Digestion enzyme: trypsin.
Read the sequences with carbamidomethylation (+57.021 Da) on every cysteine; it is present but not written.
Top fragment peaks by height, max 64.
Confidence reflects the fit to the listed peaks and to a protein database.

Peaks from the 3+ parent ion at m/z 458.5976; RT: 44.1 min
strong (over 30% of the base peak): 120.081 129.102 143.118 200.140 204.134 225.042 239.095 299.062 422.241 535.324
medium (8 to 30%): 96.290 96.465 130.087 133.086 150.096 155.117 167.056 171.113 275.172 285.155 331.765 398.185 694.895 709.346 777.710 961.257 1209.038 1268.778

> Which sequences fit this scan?
  GLNIQEAILFAGK (0.99)

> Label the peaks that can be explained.
- y2, 204.134
- y3, 275.172
- y4, 422.241
- y5, 535.324
- b2, 171.113
- b3, 285.155
- y1-18, 129.102
- y1-17, 130.087
- b7-17, 709.346
- a2, 143.118
- imm F, 120.081

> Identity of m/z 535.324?
The identity of the m/z 535.324 peak is y5: the last 5 residues (LFAGK), charge 1+.

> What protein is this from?
Acriflavin resistance protein (B0X41_04870, A0AB36KC38, Helicobacter pylori), residues 938 to 950 (shared; other genes: 28).